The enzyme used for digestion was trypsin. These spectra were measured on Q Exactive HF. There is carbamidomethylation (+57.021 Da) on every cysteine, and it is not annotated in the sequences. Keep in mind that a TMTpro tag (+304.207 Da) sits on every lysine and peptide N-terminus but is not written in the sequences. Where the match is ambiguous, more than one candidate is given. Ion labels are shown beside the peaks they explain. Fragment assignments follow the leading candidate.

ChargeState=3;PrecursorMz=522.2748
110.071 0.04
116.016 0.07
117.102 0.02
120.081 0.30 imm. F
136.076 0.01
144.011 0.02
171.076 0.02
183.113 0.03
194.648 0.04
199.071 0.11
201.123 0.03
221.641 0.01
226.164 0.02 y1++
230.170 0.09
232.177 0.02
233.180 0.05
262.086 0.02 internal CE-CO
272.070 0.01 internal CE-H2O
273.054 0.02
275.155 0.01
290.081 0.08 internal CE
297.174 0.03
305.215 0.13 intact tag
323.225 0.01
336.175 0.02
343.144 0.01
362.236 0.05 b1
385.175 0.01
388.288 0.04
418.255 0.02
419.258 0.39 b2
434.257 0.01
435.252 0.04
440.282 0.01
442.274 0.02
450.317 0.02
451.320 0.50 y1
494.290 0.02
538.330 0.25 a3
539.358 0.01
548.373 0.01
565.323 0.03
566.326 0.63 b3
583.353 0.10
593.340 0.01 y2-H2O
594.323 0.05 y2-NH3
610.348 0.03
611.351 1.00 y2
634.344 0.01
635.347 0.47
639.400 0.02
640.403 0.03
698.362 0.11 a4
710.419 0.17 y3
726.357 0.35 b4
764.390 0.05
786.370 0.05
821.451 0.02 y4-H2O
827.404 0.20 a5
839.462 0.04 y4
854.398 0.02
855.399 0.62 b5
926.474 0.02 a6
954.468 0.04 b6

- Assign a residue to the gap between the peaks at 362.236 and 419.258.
  Taking the difference yields 57.022, in agreement with glycine (G), residue mass 57.021.

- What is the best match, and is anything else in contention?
  GGFCEVCK
P(correct): 0.99

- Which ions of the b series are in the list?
  b1, b2, b3, b4, b5 and b6.